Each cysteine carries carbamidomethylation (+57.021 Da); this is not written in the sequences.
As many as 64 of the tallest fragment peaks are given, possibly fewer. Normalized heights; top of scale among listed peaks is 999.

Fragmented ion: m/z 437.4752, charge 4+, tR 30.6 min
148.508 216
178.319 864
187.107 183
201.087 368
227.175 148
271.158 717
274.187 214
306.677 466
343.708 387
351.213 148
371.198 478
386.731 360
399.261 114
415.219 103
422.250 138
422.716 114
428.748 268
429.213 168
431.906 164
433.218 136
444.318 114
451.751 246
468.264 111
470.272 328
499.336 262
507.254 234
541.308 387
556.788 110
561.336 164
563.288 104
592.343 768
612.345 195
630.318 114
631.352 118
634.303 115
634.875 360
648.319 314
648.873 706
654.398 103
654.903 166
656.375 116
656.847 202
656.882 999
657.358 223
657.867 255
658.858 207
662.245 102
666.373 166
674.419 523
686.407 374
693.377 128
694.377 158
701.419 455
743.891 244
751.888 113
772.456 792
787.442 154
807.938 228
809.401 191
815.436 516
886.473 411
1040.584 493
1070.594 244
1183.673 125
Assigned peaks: y14^3 = 507.254, z12^2 = 634.303, c8^2 = 451.751, c12^2 = 658.858, c13^2 = 694.377, c14^2 = 751.888, c15^2 = 809.401, p-17^4 = 433.218
Likeliest peptide: NIVHGINHAEITADDK (0.90)
Modified residues: none | Precursor mass error: +1.2 ppm | Bond coverage: 7 of 15 | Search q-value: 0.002 | Neutral mass: 1745.872 Da | Residues the ladder does not order: N1-I2, V3-H4, G5-H8, A9-T12
Probable second peptide in the scan: KAGNVAAEGAIAIK (3+, m/z 438.26): y4 = 444.318, b5 = 470.272, b6 = 541.308, b7 = 612.345, y7 = 701.419, y8 = 772.456

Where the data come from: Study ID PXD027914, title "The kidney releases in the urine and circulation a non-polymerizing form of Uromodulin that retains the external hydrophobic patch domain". Recorded for this sample: organism: Homo sapiens; method: Orbitrap Fusion Lumos, trypsin digest, EThcD. The protease used was trypsin. Peptide fragmentation: EThcD.